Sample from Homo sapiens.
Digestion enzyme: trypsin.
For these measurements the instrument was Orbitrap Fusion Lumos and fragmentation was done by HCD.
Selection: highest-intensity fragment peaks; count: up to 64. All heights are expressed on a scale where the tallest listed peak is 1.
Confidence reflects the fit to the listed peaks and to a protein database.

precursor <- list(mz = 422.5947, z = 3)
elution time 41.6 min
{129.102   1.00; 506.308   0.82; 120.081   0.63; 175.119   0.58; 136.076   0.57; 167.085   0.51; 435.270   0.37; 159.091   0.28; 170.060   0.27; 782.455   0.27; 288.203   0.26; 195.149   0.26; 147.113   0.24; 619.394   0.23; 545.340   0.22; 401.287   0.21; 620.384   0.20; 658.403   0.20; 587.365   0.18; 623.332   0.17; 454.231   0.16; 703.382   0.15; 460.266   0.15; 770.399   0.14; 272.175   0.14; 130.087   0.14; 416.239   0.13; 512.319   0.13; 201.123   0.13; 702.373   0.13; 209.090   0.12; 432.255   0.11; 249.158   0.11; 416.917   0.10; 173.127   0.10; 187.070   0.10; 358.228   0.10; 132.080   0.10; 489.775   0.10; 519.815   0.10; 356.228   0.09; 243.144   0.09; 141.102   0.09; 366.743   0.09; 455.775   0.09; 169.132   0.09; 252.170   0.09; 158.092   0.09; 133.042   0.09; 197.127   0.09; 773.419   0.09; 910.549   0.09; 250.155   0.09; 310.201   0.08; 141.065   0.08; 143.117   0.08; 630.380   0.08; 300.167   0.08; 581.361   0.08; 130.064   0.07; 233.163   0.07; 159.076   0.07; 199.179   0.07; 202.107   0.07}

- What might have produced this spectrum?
  NKLKYLAFLR, probability 99%

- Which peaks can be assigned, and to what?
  {"120.08": "Imm-F", "136.08": "Imm-Y", "158.09": "y1-NH3", "175.12": "y1", "243.14": "b2", "288.20": "y2", "310.20": "y5^2+", "356.23": "b3", "416.92": "parent-NH3^3+", "435.27": "y3", "455.78": "y7^2+", "506.31": "y4", "512.32": "y8^2+", "619.39": "y5", "782.46": "y6", "910.55": "y7"}

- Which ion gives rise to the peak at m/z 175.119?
  Peak m/z 175.119 -> y1: the last residue (R), charge 1+.

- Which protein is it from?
  Large ribosomal subunit protein uL13 (RPL13A, P40429), residues 50 to 59.

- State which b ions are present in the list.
  b2 and b3.

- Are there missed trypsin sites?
  2: after K2 and K4.